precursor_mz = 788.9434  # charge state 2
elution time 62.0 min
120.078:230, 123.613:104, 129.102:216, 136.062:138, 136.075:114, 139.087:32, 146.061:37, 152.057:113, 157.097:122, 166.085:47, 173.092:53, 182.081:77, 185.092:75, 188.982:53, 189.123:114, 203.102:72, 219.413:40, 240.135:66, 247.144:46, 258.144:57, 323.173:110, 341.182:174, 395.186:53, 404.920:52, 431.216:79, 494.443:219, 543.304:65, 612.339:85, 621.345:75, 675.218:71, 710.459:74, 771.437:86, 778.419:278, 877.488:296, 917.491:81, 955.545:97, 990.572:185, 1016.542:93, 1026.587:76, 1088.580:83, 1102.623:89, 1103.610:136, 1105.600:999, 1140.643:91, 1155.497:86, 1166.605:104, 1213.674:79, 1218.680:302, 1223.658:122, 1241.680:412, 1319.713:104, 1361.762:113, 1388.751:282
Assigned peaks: 189.123 = y2 +VA, 778.419 = y7, 877.488 = y8 +V, 990.572 = y9 +I, 1105.600 = y10 +D, 1218.680 = y11 +L, 157.097 = b2 +GV, 258.144 = b3 +T, 955.545 = b9, 1026.587 = b10 +A, 1140.643 = b11 +N, 1241.680 = b12 +T, 621.345 = b12 2+, 1388.751 = b13 +F, 1088.580 = y10-NH3, 139.087 = b2-H2O, 240.135 = b3-H2O, 341.182 = b4-H2O, 1223.658 = b12-H2O, 612.339 = b12-H2O 2+, 129.102 = a2, 185.092 = internal TT-H2O, 203.102 = internal TT, 247.144 = internal FV, 431.216 = internal TTLD, 120.078 = imm(F)
Peptide call: GVTTLDIVRANTFVA
Probability: 99%
Modifications: none; Elemental formula: C70H117N19O22; Calculated monoisotopic mass: 1575.8621 Da; Error: +6.5 ppm; Explained intensity: 66%; Protein match: Malate dehydrogenase, mitochondrial (MDH2, P40926); Observed mass: 1575.872 Da; Order not fixed by the main ion series: G1-V2, V14-A15

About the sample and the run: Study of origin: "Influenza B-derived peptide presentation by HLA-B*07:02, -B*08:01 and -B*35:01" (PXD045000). Sample organism: Homo sapiens. Conditions of this sample: strain: C1R.B*35:01; material: B-lymphoblastoid cells; genotype: transfected with HLA-B*35:01; treatment: uninfected; extract: HLA class I peptides immunopurified with W6/32 antibody; fraction: pool 8. The spectra come from peptides that were not subjected to protease digestion. Mass spectrometer used: Q Exactive.